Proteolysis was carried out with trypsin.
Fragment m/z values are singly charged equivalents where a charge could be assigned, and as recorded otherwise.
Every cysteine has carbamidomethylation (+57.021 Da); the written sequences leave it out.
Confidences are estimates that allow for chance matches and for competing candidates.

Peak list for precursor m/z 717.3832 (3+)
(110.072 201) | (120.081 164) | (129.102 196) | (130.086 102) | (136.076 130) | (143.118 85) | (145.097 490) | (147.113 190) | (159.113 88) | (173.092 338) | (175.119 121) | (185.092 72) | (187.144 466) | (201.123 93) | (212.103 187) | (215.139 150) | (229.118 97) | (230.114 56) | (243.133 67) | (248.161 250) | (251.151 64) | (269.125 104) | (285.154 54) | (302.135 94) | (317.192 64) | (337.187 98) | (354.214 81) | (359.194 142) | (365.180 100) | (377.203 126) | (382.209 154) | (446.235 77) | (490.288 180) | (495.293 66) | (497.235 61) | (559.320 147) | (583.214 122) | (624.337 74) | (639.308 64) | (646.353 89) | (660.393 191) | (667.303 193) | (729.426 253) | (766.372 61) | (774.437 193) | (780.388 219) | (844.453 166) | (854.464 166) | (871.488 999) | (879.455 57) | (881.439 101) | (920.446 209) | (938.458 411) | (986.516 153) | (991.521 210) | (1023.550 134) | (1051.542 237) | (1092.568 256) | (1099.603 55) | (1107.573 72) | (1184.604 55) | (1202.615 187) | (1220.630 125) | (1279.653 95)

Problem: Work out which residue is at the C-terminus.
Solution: Lysine [K].

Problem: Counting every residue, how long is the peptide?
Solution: The peptide has 20 residues.

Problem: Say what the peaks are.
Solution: 147.113 -> y1, 248.161 -> y2, 377.203 -> y3, 490.288 -> y4, 660.393 -> y6, 774.437 -> y7, 871.488 -> y8, 986.516 -> y9, 1099.603 -> y10, 173.092 -> b2, 302.135 -> b3, 667.303 -> b6, 780.388 -> b7, 881.439 -> b8, 938.458 -> b9, 1051.542 -> b10, 1279.653 -> b12, 129.102 -> y1-H2O, 130.086 -> y1-NH3, 359.194 -> y3-H2O, 854.464 -> y8-NH3, 920.446 -> b9-H2O, 145.097 -> a2, 639.308 -> a6, 1023.550 -> a10, 187.144 -> LT-CO internal, 201.123 -> EV-CO internal, 212.103 -> PN internal, 215.139 -> LT internal, 229.118 -> EV internal, 243.133 -> IE internal, 251.151 -> HL internal, 269.125 -> PNG internal, 285.154 -> NGL internal, 382.209 -> PNGL internal, 495.293 -> PNGLI internal, 624.337 -> PNGLIE internal, 110.072 -> imm H

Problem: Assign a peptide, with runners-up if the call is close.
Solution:
1) TAEVEHLTGILDPNGLIETK - 99%

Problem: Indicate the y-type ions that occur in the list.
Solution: y1, y2, y3, y4, y6, y7, y8, y9 and y10.

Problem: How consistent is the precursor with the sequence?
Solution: The theoretical m/z is 717.3828, which gives an error of +0.5 ppm.

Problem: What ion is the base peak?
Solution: m/z 871.488 is assigned as y8, that is, the last 8 residues (PNGLIETK), charge 1+.

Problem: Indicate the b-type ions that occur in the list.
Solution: b2, b3, b6, b7, b8, b9, b10 and b12.